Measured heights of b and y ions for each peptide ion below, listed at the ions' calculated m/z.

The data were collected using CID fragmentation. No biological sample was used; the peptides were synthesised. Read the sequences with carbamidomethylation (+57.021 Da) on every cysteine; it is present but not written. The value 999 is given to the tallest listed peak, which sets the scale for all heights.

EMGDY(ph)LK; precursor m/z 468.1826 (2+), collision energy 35
147.113	80	y1
260.197	220	y2
261.090	60	b2
338.141	500	y5^2+
403.661	20	y6^2+
503.227	400	y3
618.253	130	y4
675.275	999	y5
676.168	190	b5
789.253	10	b6

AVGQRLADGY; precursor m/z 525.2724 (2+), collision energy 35
171.113	180	b2
182.081	160	y1
228.134	30	b3
239.103	220	y2
347.680	10	y6^2+
348.711	10	b7^2+
354.130	190	y3
356.193	80	b4
406.225	100	b8^2+
411.709	90	y7^2+
425.167	140	y4
434.735	130	b9^2+
440.220	609	y8^2+
489.754	250	y9^2+
512.294	200	b5
538.251	50	y5
625.378	270	b6
694.352	210	y6
696.415	789	b7
811.442	470	b8
822.410	90	y7
868.464	230	b9
879.432	999	y8

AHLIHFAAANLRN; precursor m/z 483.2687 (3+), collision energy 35
209.103	220	b2
286.669	120	b5^2+
289.162	50	y2
322.187	110	b3
329.685	10	y6^2+
360.203	519	b6^2+
365.204	30	y7^2+
395.722	999	b7^2+
402.246	90	y3
431.240	569	b8^2+
435.271	90	b4
438.738	360	y8^2+
466.759	360	b9^2+
507.267	170	y9^2+
516.289	270	y4
523.780	130	b10^2+
563.809	210	y10^2+
572.330	350	b5
580.322	20	b11^2+
587.326	330	y5
620.352	509	y11^2+
658.363	799	y6
688.881	10	y12^2+
719.399	30	b6
729.400	330	y7
790.436	30	b7
861.473	20	b8
876.469	60	y8

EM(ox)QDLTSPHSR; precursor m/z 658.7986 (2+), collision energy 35
262.151	80	y2
277.085	50	b2
399.210	50	y3
405.144	30	b3
456.730	10	y8^2+
496.263	999	y4
520.171	50	b4
520.760	70	y9^2+
583.295	799	y5
594.277	160	y10^2+
633.255	140	b5
684.342	679	y6
734.303	80	b6
797.426	320	y7
821.335	110	b7
912.453	180	y8
1040.512	220	y9
1055.446	90	b9
1142.478	50	b10

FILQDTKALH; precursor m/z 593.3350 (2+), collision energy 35
261.160	290	b2
269.161	30	y2
340.198	80	y3
342.687	20	y6^2+
374.244	100	b3
406.717	70	y7^2+
459.258	30	b8^2+
463.259	999	y8^2+
468.293	70	y4
502.302	60	b4
515.800	80	b9^2+
519.801	310	y9^2+
569.341	210	y5
617.329	70	b5
684.367	480	y6
718.377	40	b6
812.426	340	y7
846.472	50	b7
917.509	90	b8
925.510	669	y8
1030.593	689	b9
1038.594	90	y9

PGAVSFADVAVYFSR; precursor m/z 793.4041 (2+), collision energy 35
226.119	60	b3
262.151	20	y2
325.187	160	b4
409.219	130	y3
412.219	80	b5
514.264	30	y9^2+
559.287	80	b6
572.283	559	y4
630.325	120	b7
631.314	30	y11^2+
671.351	310	y5
680.848	30	y12^2+
716.367	10	y13^2+
742.388	559	y6
744.878	30	y14^2+
745.352	300	b8
841.457	370	y7
844.420	180	b9
915.457	200	b10
956.484	549	y8
1014.525	220	b11
1027.521	819	y9
1174.589	529	y10
1177.589	80	b12
1261.621	999	y11
1324.657	60	b13
1360.690	140	y12
1411.689	20	b14
1431.727	40	y13
1488.748	30	y14

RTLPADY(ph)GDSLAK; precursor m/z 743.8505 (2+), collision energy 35
218.150	60	y2
258.156	80	b2
327.682	70	b6^2+
331.234	40	y3
371.240	490	b3
418.266	509	y4
468.293	20	b4
477.708	10	b8^2+
533.293	20	y5
535.221	10	b9^2+
539.330	100	b5
558.734	30	y10^2+
578.737	90	b10^2+
590.314	50	y6
615.276	20	y11^2+
635.279	90	b11^2+
654.357	829	b6
670.798	30	b12^2+
833.344	709	y7
897.387	60	b7
948.371	100	y8
954.408	40	b8
1019.408	40	y9
1069.435	669	b9
1116.461	999	y10
1156.467	130	b10
1229.545	140	y11
1269.551	120	b11
1330.593	40	y12
1340.588	410	b12

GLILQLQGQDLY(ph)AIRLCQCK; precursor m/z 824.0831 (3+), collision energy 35
284.197	200	b3
397.281	130	b4
432.713	10	y6^2+
435.202	10	y3
489.255	10	y7^2+
524.773	40	y8^2+
525.340	180	b5
595.233	30	y4
638.424	290	b6
646.288	70	y9^2+
702.830	120	y10^2+
708.317	50	y5
760.344	250	y11^2+
766.482	310	b7
852.883	999	y13^2+
864.418	50	y6
916.913	230	y14^2+
938.508	20	b16^2+
951.562	30	b9
973.455	779	y15^2+
1018.524	10	b17^2+
1037.484	320	y16^2+
1048.539	20	y8
1066.589	20	b10
1082.553	20	b18^2+
1094.026	290	y17^2+
1150.568	90	y18^2+
1162.568	20	b19^2+
1179.673	20	b11
1291.569	10	y9
1404.653	20	y10
1422.703	10	b12

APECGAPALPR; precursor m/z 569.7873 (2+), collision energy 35
169.097	30	b2
175.119	20	y1
272.172	240	y2
277.176	40	y5^2+
298.140	70	b3
385.256	70	y3
421.221	10	y8^2+
456.293	30	y4
458.170	90	b4
485.742	20	y9^2+
515.192	100	b5
534.269	869	y10^2+
553.346	999	y5
586.229	230	b6
624.383	110	y6
681.404	440	y7
683.282	10	b7
754.319	40	b8
841.435	390	y8
867.403	170	b9
970.477	220	y9